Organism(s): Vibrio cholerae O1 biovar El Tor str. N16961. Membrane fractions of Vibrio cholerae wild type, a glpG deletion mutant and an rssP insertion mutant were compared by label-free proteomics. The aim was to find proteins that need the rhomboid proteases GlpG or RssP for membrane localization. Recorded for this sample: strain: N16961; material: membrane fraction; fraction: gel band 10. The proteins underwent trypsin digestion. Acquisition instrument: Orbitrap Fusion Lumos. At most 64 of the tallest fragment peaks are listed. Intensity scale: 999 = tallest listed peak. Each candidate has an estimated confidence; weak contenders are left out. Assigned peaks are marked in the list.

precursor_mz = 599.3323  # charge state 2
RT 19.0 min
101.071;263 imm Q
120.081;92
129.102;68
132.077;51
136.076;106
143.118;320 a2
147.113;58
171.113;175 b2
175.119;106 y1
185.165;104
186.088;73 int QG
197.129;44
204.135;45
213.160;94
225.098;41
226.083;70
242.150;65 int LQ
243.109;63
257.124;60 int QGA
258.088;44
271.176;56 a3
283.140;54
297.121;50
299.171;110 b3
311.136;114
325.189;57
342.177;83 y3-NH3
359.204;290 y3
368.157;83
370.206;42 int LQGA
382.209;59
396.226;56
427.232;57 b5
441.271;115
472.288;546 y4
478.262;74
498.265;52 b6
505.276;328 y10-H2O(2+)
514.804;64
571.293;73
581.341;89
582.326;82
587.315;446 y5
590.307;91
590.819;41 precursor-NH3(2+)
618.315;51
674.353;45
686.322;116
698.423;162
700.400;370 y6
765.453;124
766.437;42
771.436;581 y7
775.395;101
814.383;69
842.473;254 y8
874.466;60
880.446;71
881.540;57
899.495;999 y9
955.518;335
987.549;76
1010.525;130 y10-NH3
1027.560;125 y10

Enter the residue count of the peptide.
A total of 12 residues.

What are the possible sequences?
GLQGAAIDLPSR
Confidence: 0.99

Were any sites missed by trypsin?
No, none.

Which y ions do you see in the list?
y1, y3, y4, y5, y6, y7, y8, y9 and y10.

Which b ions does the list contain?
b2, b3, b5 and b6.

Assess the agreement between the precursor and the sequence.
By calculation the m/z is 599.3329, which means an error of -1.1 ppm.